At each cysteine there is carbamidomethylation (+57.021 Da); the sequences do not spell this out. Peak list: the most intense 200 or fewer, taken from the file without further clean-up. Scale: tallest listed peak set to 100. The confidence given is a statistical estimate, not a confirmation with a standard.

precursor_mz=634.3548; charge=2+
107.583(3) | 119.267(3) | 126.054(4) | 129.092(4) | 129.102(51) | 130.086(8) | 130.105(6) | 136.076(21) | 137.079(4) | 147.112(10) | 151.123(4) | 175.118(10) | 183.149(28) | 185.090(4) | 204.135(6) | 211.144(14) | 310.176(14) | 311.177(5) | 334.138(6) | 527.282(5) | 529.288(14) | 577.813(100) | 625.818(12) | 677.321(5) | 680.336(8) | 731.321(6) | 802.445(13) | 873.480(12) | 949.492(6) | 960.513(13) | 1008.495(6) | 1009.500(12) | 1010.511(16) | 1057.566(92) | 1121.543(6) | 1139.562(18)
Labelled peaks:
129.102 y1-H2O
130.086 y1-NH3
130.105 y1-H2O 13C
147.112 y1
183.149 a2
204.135 y2
211.144 b2
529.288 y12++
577.813 y13++
802.445 y9
873.480 y10
960.513 y11
1057.566 y12
Possible sequences:
1. LPPSAGASIQAAGK, 99%
Modifications: none
Share of listed intensity explained: 67%
Source protein: Uncharacterized protein (TGME49_235380, S8EZW4)
Location: 242-255
Measured neutral mass: 1266.695 Da
Residues whose order the peaks leave open: G6-A12

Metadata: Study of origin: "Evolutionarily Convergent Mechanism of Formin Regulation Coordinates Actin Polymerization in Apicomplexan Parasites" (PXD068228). Sample species: Toxoplasma gondii ME49. Proteins were proteolysed with trypsin. Spectrometer: Orbitrap Eclipse.